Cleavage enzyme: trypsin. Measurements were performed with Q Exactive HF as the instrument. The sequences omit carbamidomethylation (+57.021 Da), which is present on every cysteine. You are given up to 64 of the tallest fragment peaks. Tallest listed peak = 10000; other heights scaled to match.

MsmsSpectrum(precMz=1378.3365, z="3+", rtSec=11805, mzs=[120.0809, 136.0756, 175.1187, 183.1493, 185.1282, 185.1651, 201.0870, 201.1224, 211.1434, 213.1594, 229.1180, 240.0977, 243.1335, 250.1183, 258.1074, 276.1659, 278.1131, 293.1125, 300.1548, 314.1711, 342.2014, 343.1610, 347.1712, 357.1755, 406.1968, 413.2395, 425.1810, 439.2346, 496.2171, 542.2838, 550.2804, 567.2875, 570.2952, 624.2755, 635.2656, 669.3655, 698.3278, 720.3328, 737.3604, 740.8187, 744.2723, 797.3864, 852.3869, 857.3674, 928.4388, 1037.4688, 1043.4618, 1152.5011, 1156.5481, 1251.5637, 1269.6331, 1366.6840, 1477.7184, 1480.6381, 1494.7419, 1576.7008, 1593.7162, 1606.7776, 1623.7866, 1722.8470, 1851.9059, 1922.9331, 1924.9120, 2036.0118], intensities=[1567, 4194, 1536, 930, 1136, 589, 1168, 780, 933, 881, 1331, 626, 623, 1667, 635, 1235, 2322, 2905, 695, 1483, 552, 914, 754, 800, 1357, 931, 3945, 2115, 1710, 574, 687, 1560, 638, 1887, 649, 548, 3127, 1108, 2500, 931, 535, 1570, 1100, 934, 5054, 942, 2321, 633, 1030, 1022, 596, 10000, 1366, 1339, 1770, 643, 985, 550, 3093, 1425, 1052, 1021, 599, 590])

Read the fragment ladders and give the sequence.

Precursor m/z = 1378.3365, charge = 3+, neutral mass = 4131.988 Da.

y ladder from the C-terminus, baseline water + proton = 19.018:
y1 175.1187: +156.1009 = R
y2 276.1659: +101.0472 = T
y4 567.2875: +291.1216 = possibly Q + Y (order not shown)
y5 698.3278: +131.0403 = M
y7 928.4388: +230.1110 = possibly M + V (order not shown)
y8 1043.4618: +115.0230 = D
y9 1156.5481: +113.0863 = L/I
y10 1269.6331: +113.0850 = L/I
y11 1366.6840: +97.0509 = P
y12 1494.7419: +128.0579 = Q
y13 1623.7866: +129.0447 = E
y14 1722.8470: +99.0604 = V
y15 1851.9059: +129.0589 = E
y16 1922.9331: +71.0272 = A
y17 2036.0118: +113.0787 = L/I
From the last y ion up to MH+: 2096.98 = a gap (residues unknown)

Take a proton (1.007) as the start and read the b series from the N-terminus:
b2 278.1131: +277.1058 = possibly N + Y (order not shown)
b3 425.1810: +147.0679 = F
b4 496.2171: +71.0361 = A
b5 624.2755: +128.0584 = Q
b6 737.3604: +113.0849 = L/I
b7 852.3869: +115.0265 = maybe D
b9 1037.4688: +185.0819 = possibly A + N, or G + Q (order not shown)
b10 1152.5011: +115.0323 = D
b11 1251.5637: +99.0626 = V
b13 1480.6381: +229.0744 = possibly D + N (order not shown)
b14 1593.7162: +113.0781 = L/I

Joining the ladders at b 1593.7162 and y 2036.0118: 504.27 = a gap (residues unknown)

Partial sequence: <277.1058>FAQL<115.0265><185.0819>DV<229.0744>L<504.27>LAEVEQPLLD<230.1110>M<291.1216>TR. Read L as L or I.

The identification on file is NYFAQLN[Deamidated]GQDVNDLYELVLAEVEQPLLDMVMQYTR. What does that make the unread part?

- NY: calculated 277.106, observed 277.1058
- N[Deamidated]: calculated 115.027, observed 115.0265
- GQ: calculated 185.080, observed 185.0819
- ND: calculated 229.070, observed 229.0744
- YELV: calculated 504.258, observed 504.27
- MV: calculated 230.109, observed 230.1110
- QY: calculated 291.122, observed 291.1216
Peptide mass: 4131.981 Da (calculated).

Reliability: 99%
Identified fragments: y11 (1366.6840), y7 (928.4388), Imm-Y (136.0756), b3 (425.1810), y5 (698.3278), y13 (1623.7866), internal YE (293.1125), b6 (737.3604), b2 (278.1131), y8 (1043.4618), b5 (624.2755), y12 (1494.7419), b4 (496.2171), a2 (250.1183), Imm-F (120.0809), y4 (567.2875), y1 (175.1187), internal LAE (314.1711), y14 (1722.8470), y12-NH3 (1477.7184), internal LYE (406.1968), b13 (1480.6381), internal LN[Deamidated] (229.1180), y2 (276.1659), internal AE (201.0870), internal LA (185.1282), b6-NH3 (720.3328), b7 (852.3869), y15 (1851.9059), y9 (1156.5481), b11 (1251.5637), y16 (1922.9331), b14 (1593.7162), b9 (1037.4688), internal PL (211.1434), internal VLAE (413.2395), internal PL-CO (183.1493), internal QDV (343.1610), internal LV (213.1594), internal QLN[Deamidated] (357.1755), internal LN[Deamidated]-CO (201.1224), internal FAQ (347.1712), internal AEV (300.1548), b14-NH3 (1576.7008), internal PLLDM (570.2952), internal EQ (258.1074), b10 (1152.5011), internal EQ-H2O (240.0977), internal EL (243.1335), y10 (1269.6331), y17 (2036.0118), internal LV-CO (185.1651), internal ELV (342.2014), internal PLLDMV (669.3655)